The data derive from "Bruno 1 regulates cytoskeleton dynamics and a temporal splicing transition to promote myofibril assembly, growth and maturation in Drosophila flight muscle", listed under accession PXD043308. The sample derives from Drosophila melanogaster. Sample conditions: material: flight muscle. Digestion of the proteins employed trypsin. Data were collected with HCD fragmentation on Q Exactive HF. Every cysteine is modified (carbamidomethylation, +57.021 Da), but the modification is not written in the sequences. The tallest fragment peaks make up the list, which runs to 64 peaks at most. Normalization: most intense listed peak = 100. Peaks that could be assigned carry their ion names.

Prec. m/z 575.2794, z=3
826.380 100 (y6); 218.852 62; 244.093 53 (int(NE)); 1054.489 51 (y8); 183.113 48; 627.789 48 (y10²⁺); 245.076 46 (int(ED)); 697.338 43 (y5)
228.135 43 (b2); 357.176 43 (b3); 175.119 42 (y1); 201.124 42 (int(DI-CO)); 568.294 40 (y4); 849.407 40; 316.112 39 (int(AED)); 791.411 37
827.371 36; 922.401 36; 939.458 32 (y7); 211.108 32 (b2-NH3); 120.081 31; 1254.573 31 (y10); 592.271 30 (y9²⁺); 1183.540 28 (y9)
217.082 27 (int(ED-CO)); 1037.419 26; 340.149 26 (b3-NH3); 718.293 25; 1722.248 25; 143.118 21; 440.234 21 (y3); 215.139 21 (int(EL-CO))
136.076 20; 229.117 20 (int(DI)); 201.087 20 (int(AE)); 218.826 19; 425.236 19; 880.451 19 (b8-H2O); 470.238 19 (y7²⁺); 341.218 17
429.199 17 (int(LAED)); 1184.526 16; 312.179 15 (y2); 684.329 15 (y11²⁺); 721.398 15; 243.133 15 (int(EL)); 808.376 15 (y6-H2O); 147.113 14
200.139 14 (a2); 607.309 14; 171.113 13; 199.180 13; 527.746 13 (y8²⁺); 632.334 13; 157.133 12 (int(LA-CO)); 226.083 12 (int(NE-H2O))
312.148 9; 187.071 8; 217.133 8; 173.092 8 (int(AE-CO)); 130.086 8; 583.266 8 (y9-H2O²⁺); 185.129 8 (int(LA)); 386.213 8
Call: LNELAEDIEEQQHR [0.99]
Modified residues: none
Calculated mass: 1722.8173 Da
Share of listed intensity explained: 64%
Backbone bonds with an ion: 12 of 13
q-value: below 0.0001